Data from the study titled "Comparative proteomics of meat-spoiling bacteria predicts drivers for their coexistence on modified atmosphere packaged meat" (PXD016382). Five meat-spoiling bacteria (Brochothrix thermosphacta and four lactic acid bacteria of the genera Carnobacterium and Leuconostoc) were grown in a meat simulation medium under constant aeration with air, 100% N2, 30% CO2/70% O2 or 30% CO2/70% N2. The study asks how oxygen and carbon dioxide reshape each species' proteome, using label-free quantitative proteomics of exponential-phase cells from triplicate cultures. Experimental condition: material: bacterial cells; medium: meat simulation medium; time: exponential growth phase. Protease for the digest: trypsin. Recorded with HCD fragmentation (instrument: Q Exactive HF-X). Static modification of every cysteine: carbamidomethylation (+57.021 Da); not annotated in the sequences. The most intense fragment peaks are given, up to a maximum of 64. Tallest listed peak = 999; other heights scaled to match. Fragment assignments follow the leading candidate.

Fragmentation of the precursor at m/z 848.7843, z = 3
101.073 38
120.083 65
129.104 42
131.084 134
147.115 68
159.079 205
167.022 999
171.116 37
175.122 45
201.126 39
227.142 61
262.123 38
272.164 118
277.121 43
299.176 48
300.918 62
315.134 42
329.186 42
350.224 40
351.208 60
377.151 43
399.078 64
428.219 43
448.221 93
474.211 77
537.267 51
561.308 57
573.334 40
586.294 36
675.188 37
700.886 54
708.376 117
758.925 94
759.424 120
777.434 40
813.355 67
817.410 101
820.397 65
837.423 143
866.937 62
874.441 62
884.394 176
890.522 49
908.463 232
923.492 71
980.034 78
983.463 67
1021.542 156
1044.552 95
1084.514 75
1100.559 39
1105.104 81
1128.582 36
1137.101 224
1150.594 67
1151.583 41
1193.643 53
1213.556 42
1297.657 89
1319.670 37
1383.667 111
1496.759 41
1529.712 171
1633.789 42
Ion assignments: 147.12 is y1 +K; 351.21 is y3 +GF; 813.36 is y7; 884.39 is y8 +A; 983.46 is y9 +V; 1084.51 is y10 +T; 1213.56 is y11 +E; 1383.67 is y13 +GL; 1496.76 is y14 +I; 817.41 is y15 2+ +H; 866.94 is y16 2+ +V; 923.49 is y17 2+ +L; 980.03 is y18 2+ +I; 1044.55 is y19 2+ +E; 1137.10 is y21 2+ +GQ; 1193.64 is y22 2+ +L; 159.08 is b2 +SA; 272.16 is b3 +L; 329.19 is b4 +G; 586.29 is b6 +QE; 129.10 is y1-H2O; 820.40 is y8-CH4SO; 1319.67 is y13-CH4SO; 1128.58 is y21-NH3 2+; 131.08 is a2; 299.18 is int(LGQ); 315.13 is int(GQE); 350.22 is int(LVH); 428.22 is int(LGQE); 101.07 is imm. Q; 120.08 is imm. F
Rank 1: SALGQEILVHIGLETVAM[+15.9949]EGEGFK (high, 99%)
PTMs: oxidation on M18
Molecular formula: C112H182N28O37S
Monoisotopic mass: 2543.2941 Da
Mass error: +14.5 ppm
Share of listed intensity explained: 41%
Source protein: PTS glucose transporter subunit IIA (ypqE, A0A1D2KY84)
Position in protein: 77-100
Taxon: Brochothrix thermosphacta
Observed mass: 2543.331 Da
Order not fixed by the main ion series: S1-A2, G12-L13, M18-E21, G22-F23